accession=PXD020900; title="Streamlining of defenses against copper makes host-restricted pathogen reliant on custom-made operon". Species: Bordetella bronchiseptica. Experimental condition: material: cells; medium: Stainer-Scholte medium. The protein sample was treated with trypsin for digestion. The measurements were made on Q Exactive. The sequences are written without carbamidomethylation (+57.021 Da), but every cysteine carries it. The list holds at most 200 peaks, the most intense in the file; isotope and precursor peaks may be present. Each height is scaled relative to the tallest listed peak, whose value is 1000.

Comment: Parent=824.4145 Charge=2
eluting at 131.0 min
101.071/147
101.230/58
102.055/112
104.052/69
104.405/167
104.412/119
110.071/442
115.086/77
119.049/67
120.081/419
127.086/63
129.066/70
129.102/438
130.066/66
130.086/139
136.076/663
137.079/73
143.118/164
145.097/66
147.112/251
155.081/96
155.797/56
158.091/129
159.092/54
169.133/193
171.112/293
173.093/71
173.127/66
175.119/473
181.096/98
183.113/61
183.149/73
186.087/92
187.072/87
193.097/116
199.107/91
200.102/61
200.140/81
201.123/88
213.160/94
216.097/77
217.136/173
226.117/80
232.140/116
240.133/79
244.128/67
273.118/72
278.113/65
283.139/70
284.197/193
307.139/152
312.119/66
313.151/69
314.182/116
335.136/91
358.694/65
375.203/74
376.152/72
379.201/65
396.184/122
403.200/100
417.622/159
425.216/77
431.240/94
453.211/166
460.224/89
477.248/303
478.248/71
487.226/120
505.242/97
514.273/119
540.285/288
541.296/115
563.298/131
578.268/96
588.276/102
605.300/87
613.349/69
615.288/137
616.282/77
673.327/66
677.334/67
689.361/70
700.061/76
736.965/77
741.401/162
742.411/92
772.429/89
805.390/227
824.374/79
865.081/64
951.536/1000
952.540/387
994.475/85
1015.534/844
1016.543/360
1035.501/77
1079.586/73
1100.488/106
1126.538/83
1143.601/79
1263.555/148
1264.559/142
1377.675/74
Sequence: GLGGGYQPIGAVM[+15.9949]AQGR 99%
Elemental formula: C70H114N22O22S; Monoisotopic mass: 1646.8199 Da; Precursor error: -3.3 ppm; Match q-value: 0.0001; Protein: Aminotransferase, class III (L490_3054, A0ABR4RB71); Protein positions: 272-288; Protein's organism: Bordetella bronchiseptica; Measured neutral mass: 1646.814 Da; Residues whose order the peaks leave open: G1-L2, G3-Y6, P8-I9, G10-A11, A14-Q15
What each peak is:
101.071: imm. Q
104.052: imm. M
136.076: imm. Y
137.079: imm. Y isotope
143.118: a2
158.091: y1-NH3
171.112: b2
175.119: y1
200.140: a3
232.140: y2
278.113: internal GGY
335.136: internal GGGY
403.200: y8++
431.240: y4
477.248: a6
478.248: a6 isotope
487.226: b6-H2O
505.242: b6
514.273: y5-CH4SO
578.268: y5
615.288: b7-H2O
616.282: b7-NH3
677.334: y6
741.401: y8-CH4SO
805.390: y8
951.536: y10-CH4SO
952.540: y10-CH4SO isotope
1015.534: y10
1016.543: y10 isotope
1143.601: y11